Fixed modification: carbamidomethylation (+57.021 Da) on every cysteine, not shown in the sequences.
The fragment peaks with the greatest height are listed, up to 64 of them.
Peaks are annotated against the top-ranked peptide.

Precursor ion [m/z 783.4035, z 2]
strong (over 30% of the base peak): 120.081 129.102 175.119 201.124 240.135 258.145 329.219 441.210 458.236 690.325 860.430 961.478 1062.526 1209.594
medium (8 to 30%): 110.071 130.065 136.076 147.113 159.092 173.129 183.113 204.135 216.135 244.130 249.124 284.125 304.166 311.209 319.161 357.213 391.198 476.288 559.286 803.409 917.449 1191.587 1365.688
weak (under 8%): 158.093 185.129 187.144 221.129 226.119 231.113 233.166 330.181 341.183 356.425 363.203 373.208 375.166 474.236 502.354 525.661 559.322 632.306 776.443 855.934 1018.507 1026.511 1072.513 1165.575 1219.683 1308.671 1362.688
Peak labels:
y1	175.119
y2	304.166
y4	458.236
y5	559.286
y6	690.325
y7	803.409
y8	860.430
y9	961.478
y10	1062.526
y11	1209.594
y12	1308.671
y13	1365.688
b2	201.124
b3	258.145
b4	357.213
y1-NH3	158.093
y4-NH3	441.210
y11-H2O	1191.587
b2-H2O	183.113
b3-H2O	240.135
a2	173.129
a4	329.219
internal FT-CO	221.129
internal SGV-H2O	226.119
internal FT-H2O	231.113
internal SGV	244.130
internal FT	249.124
internal PGE	284.125
internal TTGI	373.208
internal SGVF	391.198
imm(F)	120.081
Candidates, best first:
1. LSGVFTTGIMTPGER: 0.99
Elemental formula: C68H112N18O22S; Calculated monoisotopic mass: 1564.7919 Da; Error: +0.3 ppm; Matched intensity: 77%

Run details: Biological source: Homo sapiens. Experimental condition: clinical group: histologically normal; time: adult; material: liver; extract: basic reversed-phase peptide fractionation; method: basic reversed-phase fractionation, LTQ Orbitrap Elite; fraction: 01. Fragmented using HCD.